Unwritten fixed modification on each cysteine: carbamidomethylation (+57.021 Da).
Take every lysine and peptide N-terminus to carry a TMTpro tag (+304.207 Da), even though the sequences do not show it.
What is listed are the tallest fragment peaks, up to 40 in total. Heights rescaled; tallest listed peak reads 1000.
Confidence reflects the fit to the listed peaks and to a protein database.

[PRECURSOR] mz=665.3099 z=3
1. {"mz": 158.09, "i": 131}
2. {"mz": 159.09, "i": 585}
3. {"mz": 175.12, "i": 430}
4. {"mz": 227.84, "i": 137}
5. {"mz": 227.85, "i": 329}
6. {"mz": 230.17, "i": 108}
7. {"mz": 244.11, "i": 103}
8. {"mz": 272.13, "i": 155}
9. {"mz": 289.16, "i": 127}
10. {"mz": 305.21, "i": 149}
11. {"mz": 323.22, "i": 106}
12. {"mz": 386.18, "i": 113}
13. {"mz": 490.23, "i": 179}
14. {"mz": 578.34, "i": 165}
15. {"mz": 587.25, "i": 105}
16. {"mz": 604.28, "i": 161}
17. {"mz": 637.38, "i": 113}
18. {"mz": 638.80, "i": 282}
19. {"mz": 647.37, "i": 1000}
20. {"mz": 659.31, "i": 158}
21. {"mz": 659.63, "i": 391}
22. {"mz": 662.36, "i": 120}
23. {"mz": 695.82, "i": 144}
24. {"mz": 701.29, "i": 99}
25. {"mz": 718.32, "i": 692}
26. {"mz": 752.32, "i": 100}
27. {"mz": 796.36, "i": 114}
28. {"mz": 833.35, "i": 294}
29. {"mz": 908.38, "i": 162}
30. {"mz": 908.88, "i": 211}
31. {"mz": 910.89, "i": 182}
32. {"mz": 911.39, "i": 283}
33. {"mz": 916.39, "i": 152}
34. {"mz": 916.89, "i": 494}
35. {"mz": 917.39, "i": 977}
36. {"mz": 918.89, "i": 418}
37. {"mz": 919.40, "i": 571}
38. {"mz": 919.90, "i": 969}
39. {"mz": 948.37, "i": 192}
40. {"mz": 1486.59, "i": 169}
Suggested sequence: WGNNNRDN[Deamidated]NNSNNR
Probability correct: 99%
Modified residues: deamidation on N8 | Molecular formula: C72[13C]7H121N29[15N]2O30 | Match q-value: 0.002 | Measured neutral mass: 1992.908 Da | Residues whose order the peaks leave open: G2-N3, N4-R6
Identified fragments: {"718.32": "y6", "159.09": "imm. W", "175.12": "y1", "659.63": "precursor-NH3+++", "833.35": "y7", "638.80": "b8++", "948.37": "y8", "490.23": "y4", "1486.59": "y13-NH3", "604.28": "y5", "659.31": "precursor-H2O+++", "272.13": "y2-NH3", "305.21": "whole tag", "695.82": "b9++", "158.09": "y1-NH3", "289.16": "y2", "662.36": "b3", "796.36": "b11++", "386.18": "y3-NH3", "587.25": "y5-NH3", "752.32": "y13++", "701.29": "y6-NH3"}

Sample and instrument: Sample: Homo sapiens. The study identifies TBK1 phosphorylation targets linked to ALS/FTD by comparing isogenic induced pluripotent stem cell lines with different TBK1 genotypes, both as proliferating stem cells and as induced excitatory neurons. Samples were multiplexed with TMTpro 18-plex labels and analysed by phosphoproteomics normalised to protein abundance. Sample conditions: method: TMTpro 18-plex, Orbitrap HCD MS2. The digesting enzyme was trypsin. Fragmentation by HCD.